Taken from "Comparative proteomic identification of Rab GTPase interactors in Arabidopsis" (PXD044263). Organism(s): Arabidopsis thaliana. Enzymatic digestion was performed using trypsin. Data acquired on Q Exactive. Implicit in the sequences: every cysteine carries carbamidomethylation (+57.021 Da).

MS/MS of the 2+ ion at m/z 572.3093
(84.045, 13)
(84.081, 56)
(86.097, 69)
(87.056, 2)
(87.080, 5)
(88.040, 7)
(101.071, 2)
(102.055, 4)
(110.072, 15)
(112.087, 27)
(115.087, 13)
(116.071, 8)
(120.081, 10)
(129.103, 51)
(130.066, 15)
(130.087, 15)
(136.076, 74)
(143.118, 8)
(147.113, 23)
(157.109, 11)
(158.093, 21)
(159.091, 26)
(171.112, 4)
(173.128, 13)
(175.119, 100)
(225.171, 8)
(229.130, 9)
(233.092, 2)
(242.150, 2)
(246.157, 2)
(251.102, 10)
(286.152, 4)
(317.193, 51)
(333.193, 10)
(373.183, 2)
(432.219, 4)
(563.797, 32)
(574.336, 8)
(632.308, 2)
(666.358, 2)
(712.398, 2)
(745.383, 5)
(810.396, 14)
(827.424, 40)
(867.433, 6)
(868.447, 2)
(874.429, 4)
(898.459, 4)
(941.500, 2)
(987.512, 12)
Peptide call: RLEIAEDAAR
Probability correct: 99%
Mods: none
Calculated monoisotopic mass: 1142.6044 Da
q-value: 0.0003
Stretches of unproven order: I4-E6
Ion assignments: 175.119 [y1 +R] | 246.157 [y2 +A] | 317.193 [y3 +A] | 432.219 [y4 +D] | 745.383 [y7 +IAE] | 874.429 [y8 +E] | 987.512 [y9 +L] | 712.398 [b6] | 827.424 [b7 +D] | 898.459 [b8 +A] | 157.109 [y1-H2O] | 158.093 [y1-NH3] | 229.130 [y2-NH3] | 810.396 [b7-NH3] | 563.797 [prec-NH3++] | 84.045 [imm. E-H2O] | 86.097 [imm. L/I] | 88.040 [imm. D] | 102.055 [imm. E] | 112.087 [imm. R-NH3]